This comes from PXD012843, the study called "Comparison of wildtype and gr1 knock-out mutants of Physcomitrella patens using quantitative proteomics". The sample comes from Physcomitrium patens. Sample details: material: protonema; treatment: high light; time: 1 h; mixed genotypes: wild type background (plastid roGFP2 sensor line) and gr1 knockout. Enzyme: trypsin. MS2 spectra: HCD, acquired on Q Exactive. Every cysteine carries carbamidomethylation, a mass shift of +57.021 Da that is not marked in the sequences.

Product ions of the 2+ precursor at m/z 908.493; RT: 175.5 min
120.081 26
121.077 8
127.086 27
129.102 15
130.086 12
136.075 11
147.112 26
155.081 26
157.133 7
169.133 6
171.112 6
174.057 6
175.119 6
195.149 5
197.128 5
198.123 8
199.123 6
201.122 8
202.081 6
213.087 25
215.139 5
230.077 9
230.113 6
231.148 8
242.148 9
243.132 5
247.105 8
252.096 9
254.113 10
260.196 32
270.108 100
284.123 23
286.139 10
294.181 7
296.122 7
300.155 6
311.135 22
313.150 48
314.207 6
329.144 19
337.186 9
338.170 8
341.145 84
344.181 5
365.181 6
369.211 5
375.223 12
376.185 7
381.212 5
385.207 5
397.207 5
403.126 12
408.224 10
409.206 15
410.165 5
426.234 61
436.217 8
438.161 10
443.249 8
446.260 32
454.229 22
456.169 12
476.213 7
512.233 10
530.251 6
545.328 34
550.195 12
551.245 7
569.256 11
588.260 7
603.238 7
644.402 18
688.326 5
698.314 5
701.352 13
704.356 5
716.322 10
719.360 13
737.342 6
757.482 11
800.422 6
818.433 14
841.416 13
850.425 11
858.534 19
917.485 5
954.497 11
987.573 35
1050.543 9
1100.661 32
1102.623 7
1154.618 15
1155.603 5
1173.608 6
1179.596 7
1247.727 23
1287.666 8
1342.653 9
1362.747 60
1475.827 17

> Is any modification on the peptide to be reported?
Nope.

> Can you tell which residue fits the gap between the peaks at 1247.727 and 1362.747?
The gap is 115.020, which matches aspartate (D), residue mass 115.027.

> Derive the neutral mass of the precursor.
1814.971 Da, which is the difference m/z − 1.00728 multiplied by 2.

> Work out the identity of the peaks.
imm. F (120.08); a2 (127.09); y1-H2O (129.10); y1-NH3 (130.09); y1 (147.11); b2 (155.08); int(VA) (171.11); int(TL-H2O) (197.13); int(PD) (213.09); int(TL) (215.14); int(LE) (243.13); b3-H2O (252.10); y2 (260.20); b3 (270.11); int(PDA) (284.12); int(VAD) (286.14); int(DAI) (300.16); a4 (313.15); int(TLV) (314.21); b4 (341.15); int(LET) (344.18); y3 (375.22); int(IDF) (376.19); int(VVAD) (385.21); int(PDAI) (397.21); a5 (426.23); b5-H2O (436.22); int(ETLV) (443.25); y4 (446.26); b5 (454.23); int(PDAID) (512.23); y5 (545.33); b6-H2O (551.25); b6 (569.26); y6 (644.40); a7 (688.33); b7-H2O (698.31); b7 (716.32); y7 (757.48); y8 (858.53); y9 (987.57); y10 (1100.66); y11 (1247.73); y12 (1362.75); y13 (1475.83)

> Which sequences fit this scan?
  GPDAIDFLETLVVADIK | 0.99

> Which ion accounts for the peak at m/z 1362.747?
Identity of m/z 1362.747: y12 - the last 12 residues (DFLETLVVADIK), charge 1+.

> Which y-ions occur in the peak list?
y1, y2, y3, y4, y5, y6, y7, y8, y9, y10, y11, y12 and y13.

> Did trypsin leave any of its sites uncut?
None present.

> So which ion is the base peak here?
That peak, m/z 270.108, is b3: the first 3 residues (GPD), charge 1+.